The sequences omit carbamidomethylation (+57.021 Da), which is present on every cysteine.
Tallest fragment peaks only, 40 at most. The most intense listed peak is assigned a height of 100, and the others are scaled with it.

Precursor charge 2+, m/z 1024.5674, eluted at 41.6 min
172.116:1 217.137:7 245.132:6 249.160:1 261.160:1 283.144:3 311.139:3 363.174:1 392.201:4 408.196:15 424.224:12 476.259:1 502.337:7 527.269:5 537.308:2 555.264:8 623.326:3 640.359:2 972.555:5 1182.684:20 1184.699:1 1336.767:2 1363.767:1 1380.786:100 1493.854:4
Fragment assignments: y4 at 502.34, y9 at 972.56, y11 +PI at 1182.68, y13 +PT at 1380.79, b2 +ML at 245.13, b3 +Y at 408.20, b4 +F at 555.26, y13-NH3 at 1363.77, a2 at 217.14, a4 at 527.27, internal FL at 261.16, internal YF-CO at 283.14, internal YF at 311.14, internal LYF at 424.22, internal LYFL at 537.31
ID: MLYFLPTPIGNLADITLR (fairly high)
Mods: none
Precursor mass error: +1.3 ppm
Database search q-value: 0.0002
Protein match: Ribosomal RNA small subunit methyltransferase I (rsmI, P56204)
Organism: Helicobacter pylori
Measured neutral mass: 2047.120 Da
Residues the ladder does not order: M1-L2, P6-T7, P8-I9, G10-D14, I15-R18

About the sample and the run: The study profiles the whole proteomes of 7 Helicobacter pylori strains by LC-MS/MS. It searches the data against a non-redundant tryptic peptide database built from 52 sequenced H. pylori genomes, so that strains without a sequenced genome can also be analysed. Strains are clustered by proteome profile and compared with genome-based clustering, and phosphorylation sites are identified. Sample details: organism: Helicobacter pylori. Protein digestion was performed with trypsin.